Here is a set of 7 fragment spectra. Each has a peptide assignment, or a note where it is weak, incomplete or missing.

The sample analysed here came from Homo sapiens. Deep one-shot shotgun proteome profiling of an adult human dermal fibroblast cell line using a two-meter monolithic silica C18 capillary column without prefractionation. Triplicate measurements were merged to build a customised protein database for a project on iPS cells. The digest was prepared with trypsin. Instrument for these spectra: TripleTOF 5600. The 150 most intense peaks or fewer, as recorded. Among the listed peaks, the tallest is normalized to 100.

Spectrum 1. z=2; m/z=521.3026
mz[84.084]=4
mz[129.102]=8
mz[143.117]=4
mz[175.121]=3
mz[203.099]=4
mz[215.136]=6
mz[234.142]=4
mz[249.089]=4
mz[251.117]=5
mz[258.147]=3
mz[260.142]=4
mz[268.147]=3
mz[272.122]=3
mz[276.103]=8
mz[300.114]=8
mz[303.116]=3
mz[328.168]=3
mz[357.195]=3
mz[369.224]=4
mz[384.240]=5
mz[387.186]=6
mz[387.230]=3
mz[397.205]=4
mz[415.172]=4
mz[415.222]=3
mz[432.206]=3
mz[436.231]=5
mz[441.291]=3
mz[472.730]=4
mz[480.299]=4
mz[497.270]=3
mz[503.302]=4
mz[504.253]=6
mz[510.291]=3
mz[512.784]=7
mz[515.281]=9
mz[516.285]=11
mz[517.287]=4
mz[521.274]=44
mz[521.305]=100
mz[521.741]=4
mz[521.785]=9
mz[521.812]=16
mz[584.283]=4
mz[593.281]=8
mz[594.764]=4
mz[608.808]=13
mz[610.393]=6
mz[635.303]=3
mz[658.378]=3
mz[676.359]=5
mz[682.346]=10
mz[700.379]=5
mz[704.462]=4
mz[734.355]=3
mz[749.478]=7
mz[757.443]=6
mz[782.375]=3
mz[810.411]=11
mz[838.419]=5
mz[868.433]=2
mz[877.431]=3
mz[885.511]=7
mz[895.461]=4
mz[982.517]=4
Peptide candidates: no reliable match
Neutral mass: 1040.591 Da

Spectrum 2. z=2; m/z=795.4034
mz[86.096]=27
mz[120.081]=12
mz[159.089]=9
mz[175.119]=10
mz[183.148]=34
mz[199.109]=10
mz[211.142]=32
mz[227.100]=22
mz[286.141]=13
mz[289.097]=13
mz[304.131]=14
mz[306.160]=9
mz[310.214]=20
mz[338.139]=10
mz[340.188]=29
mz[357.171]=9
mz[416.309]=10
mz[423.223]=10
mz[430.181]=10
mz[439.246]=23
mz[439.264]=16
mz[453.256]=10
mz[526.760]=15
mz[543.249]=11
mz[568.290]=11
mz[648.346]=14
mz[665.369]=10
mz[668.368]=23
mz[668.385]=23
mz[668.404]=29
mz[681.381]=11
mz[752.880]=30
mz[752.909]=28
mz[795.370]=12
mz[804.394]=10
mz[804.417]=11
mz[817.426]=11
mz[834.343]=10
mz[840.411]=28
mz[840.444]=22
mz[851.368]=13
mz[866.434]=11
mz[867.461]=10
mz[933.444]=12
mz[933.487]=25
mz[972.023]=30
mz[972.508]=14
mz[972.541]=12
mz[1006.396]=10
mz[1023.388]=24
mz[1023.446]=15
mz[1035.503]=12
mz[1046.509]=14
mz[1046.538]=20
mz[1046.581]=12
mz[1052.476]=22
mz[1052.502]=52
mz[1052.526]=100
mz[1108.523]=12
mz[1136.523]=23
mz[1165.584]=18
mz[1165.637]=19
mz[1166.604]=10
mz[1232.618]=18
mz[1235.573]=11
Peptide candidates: none found
Neutral mass: 1588.792 Da

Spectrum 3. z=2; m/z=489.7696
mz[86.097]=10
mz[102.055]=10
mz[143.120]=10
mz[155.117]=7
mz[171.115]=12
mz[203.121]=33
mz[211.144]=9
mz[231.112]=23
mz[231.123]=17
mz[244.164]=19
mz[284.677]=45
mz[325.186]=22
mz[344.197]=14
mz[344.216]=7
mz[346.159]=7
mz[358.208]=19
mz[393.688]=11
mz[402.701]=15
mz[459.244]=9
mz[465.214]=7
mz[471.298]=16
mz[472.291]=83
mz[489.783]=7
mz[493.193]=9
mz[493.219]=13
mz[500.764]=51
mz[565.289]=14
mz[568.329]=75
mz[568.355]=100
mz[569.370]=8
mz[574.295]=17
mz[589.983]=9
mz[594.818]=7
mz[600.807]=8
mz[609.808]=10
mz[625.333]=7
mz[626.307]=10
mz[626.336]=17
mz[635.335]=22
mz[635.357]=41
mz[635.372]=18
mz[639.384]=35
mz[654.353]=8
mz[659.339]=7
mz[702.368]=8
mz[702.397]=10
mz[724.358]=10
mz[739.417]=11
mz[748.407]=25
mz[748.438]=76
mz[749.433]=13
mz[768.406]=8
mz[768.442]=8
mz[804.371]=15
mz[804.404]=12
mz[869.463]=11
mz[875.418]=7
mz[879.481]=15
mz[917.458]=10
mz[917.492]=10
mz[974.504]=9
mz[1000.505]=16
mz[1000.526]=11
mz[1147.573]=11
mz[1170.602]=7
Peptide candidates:
- VMLYPSRI, probability 0.65
- something else, probability 0.35
Neutral mass: 977.525 Da
Fragment ions:
86.10  imm(L/I)
203.12  a2
231.11  b2
344.20  b3
358.21  y3-NH3
472.29  y4
635.36  y5
748.44  y6
879.48  y7

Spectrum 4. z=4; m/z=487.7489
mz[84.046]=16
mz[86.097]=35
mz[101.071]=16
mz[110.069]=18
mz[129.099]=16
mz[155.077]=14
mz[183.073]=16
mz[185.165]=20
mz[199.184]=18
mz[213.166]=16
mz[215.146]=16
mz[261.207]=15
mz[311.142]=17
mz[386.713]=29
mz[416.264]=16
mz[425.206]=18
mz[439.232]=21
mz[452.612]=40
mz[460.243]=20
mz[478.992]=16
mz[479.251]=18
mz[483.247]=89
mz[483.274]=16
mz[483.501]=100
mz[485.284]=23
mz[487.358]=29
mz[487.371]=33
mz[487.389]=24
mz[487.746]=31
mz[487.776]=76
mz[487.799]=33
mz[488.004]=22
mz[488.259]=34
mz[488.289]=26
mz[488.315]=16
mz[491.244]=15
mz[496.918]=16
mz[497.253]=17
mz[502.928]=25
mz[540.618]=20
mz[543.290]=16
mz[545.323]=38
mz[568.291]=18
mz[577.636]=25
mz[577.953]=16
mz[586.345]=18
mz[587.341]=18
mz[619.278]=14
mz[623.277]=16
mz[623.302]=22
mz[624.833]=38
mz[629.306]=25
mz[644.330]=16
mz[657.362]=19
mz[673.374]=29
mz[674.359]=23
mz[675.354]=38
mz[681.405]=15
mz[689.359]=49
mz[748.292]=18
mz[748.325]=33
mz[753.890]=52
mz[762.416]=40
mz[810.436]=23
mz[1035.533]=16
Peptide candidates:
- QAELEEGRPQHQEQLR, probability 0.95
PTMs: none
Error: +5.5 ppm
From protein: Golgi integral membrane protein 4 (GOLIM4, O00461)
Neutral mass: 1946.966 Da
Fragment ions:
84.05  imm(E-H2O)
86.10  imm(L/I)
101.07  a1
110.07  imm(H)
183.07  b2-NH3
311.14  b3-H2O
416.26  y3
425.21  b4-NH3
483.25  precursor-H2O(4+)
483.50  precursor-NH3(4+)
491.24  internal PQHQ
502.93  y12(3+)
540.62  y13(3+)
624.83  y10(2+)
629.31  b11-H2O(2+)
673.37  y5
689.36  y11(2+)
753.89  y12(2+)
810.44  y6
1035.53  y8

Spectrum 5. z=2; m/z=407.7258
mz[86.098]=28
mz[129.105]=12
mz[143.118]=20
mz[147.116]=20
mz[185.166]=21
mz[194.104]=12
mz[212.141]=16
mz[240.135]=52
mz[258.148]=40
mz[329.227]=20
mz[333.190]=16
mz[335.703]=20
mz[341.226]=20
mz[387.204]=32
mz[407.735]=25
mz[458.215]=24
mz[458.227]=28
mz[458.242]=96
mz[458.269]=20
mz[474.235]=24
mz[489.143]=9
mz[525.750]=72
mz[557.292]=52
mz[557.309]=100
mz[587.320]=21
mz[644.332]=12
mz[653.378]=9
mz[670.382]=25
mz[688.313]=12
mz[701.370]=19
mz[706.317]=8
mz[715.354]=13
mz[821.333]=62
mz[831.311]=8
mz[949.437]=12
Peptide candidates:
- GSLVAPDR, probability 0.80
- something else, probability 0.20
Neutral mass: 813.437 Da
Fragment ions:
86.10  imm(L/I)
240.14  b3-H2O
258.15  b3
335.70  y6(2+)
387.20  y3
458.24  y4
557.31  y5

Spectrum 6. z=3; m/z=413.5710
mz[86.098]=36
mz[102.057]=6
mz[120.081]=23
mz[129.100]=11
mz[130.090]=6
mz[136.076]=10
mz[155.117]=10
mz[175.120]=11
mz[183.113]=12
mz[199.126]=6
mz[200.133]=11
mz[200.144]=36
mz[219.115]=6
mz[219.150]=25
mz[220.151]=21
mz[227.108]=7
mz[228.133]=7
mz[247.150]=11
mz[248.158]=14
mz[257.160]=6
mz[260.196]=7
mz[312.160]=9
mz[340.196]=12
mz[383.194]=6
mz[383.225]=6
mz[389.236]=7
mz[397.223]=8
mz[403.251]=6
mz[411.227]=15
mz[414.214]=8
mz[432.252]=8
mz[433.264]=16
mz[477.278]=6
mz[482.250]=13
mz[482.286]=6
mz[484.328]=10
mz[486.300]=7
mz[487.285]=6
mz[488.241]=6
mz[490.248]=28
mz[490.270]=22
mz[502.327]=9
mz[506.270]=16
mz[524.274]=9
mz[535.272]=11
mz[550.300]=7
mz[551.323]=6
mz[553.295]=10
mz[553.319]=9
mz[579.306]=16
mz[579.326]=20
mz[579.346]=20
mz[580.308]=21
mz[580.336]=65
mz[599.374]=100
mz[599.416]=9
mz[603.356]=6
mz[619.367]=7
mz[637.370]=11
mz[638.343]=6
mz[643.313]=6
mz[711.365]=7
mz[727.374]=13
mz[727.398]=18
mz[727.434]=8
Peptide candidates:
- M[Oxidation]KLTLGPHGIR, probability 0.55
- something else, probability 0.45
Neutral mass: 1237.691 Da
Fragment ions:
86.10  imm(L/I)
175.12  y1
482.29  y4
490.27  b4
603.36  b5

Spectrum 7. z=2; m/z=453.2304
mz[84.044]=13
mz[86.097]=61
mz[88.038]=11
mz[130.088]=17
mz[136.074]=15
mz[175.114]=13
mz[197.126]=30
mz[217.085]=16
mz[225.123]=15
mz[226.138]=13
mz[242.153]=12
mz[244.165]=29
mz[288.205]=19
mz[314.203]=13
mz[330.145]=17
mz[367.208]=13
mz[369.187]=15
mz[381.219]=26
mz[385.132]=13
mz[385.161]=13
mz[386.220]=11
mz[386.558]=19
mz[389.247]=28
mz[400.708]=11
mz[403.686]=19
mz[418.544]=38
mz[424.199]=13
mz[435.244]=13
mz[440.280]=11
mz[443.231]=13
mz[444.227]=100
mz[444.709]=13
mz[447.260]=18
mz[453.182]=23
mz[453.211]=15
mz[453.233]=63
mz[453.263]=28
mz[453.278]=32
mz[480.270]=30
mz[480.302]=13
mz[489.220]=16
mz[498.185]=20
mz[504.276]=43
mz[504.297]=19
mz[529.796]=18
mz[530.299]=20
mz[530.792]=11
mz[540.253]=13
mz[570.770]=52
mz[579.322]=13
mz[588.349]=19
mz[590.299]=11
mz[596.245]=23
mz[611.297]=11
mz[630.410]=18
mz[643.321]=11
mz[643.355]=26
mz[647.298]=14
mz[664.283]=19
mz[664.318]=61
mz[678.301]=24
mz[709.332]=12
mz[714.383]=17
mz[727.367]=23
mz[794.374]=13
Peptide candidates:
- QLC[Carbamidomethyl]DTLR, probability 0.55
- something else, probability 0.45
Neutral mass: 904.446 Da
Fragment ions:
84.04  imm(Q-NH3)
86.10  imm(L/I)
225.12  b2-NH3
242.15  b2
288.21  y2
385.16  b3-NH3
389.25  y3
444.23  precursor-H2O(2+)
444.71  precursor-NH3(2+)
453.23  precursor(2+)
504.28  y4
664.32  y5